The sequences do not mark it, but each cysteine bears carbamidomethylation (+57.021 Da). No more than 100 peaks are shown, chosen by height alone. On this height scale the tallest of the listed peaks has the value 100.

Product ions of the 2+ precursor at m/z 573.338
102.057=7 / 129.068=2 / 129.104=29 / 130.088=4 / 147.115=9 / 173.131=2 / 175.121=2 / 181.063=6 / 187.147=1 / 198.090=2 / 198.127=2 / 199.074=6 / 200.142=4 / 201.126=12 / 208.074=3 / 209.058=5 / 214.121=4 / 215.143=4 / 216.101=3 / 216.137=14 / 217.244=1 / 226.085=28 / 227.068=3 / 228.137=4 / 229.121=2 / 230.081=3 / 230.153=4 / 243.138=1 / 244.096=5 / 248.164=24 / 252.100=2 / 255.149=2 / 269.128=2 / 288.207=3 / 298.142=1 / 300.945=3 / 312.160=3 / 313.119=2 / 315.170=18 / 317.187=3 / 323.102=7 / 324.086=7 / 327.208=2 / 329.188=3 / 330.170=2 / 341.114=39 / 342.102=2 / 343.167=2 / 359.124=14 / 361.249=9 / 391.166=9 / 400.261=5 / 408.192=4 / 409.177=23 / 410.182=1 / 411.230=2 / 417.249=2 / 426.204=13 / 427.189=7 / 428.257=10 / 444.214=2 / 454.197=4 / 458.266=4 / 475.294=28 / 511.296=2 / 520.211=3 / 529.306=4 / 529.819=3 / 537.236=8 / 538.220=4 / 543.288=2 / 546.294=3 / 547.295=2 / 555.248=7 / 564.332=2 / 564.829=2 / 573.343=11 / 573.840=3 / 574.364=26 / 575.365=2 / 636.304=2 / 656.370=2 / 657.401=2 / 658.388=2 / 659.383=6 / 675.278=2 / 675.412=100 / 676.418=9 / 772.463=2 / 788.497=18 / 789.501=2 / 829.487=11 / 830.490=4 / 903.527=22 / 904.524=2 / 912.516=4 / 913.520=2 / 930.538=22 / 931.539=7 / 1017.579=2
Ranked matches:
1. SKTGLIEELR (confidence 90%)
Modifications: none
Chemical formula: C49H88N14O17
Theoretical neutral mass: 1144.6452 Da
Intensity explained: 14%
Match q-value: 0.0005
Protein match: 2,3,4,5-tetrahydropyridine-2,6-dicarboxylate N-acetyltransferase (dapD, A0AAW9JUV0)
Protein positions: 222-231
Taxon: Carnobacterium maltaromaticum
Precursor neutral mass: 1144.661 Da
Residues whose order the peaks leave open: none
Ions assigned:
* 102.057 = imm E
* 175.121 = y1
* 198.127 = b2-H2O
* 216.137 = b2
* 288.207 = y2
* 317.187 = b3
* 417.249 = y3
* 529.819 = y9 2+
* 546.294 = y4
* 547.295 = y4 isotope
* 564.332 = precursor-H2O 2+
* 564.829 = precursor-H2O 2+ isotope
* 659.383 = y5
* 772.463 = y6
* 829.487 = y7
* 830.490 = y7 isotope
* 912.516 = y8-H2O
* 913.520 = y8-H2O isotope
* 930.538 = y8
* 931.539 = y8 isotope
Apparently also in the isolation window: ENDITVNITK [z=2] - y1 147.115, b2 244.096, y2 248.164, b3 359.124, y3 361.249, y4 475.294, y5 574.364, y6 675.412, y7 788.497, y8 903.527

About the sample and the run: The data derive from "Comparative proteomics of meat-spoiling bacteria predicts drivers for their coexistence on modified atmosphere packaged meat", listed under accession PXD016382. Experimental condition: material: bacterial cells; medium: meat simulation medium; time: exponential growth phase. Proteins were subjected to digestion with trypsin. Instrument: Q Exactive HF-X (fragmentation by HCD).